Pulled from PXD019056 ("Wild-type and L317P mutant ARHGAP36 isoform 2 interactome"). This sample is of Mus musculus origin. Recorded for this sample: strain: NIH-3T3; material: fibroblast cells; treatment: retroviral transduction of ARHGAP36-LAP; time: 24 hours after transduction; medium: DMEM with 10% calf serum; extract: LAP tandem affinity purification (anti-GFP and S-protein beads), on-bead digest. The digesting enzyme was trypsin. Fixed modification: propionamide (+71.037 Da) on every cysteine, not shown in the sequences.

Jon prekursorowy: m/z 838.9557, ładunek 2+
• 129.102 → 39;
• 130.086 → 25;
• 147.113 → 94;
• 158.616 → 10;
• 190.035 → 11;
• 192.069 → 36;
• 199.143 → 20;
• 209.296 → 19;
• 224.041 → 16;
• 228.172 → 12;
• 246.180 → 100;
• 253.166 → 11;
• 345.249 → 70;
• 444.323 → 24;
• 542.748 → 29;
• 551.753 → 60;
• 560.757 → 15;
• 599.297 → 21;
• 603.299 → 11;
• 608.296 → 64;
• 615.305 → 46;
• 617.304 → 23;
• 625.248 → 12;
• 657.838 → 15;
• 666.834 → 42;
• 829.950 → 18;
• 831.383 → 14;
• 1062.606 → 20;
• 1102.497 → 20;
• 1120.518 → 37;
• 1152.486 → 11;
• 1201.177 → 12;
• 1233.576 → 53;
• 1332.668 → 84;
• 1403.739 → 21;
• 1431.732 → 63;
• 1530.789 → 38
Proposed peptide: IRTEDSETSTLVVVK [99%]
Mods: none
Precursor mass error: -1.4 ppm
Explained intensity: 85%
Backbone bonds with an ion: 7 of 14
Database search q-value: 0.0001
Species: Mus musculus
Order not fixed by the main ion series: I1-D5, S6-E7, T8-T10
Peak identities: [(147.113, "y1 +K"), (246.180, "y2 +V"), (345.249, "y3 +V"), (444.323, "y4 +V"), (1062.606, "y10"), (615.305, "b5"), (831.383, "b7 +SE"), (1120.518, "b10 +TST"), (560.757, "b10^2"), (1233.576, "b11 +L"), (617.304, "b11^2"), (1332.668, "b12 +V"), (666.834, "b12^2"), (1431.732, "b13 +V"), (1530.789, "b14 +V"), (129.102, "y1-18"), (130.086, "y1-17"), (228.172, "y2-18"), (253.166, "b2-17"), (1102.497, "b10-18"), (551.753, "b10-18^2"), (608.296, "b11-18^2"), (657.838, "b12-18^2"), (1403.739, "a13"), (829.950, "precursor-18^2"), (199.143, "internal VV")]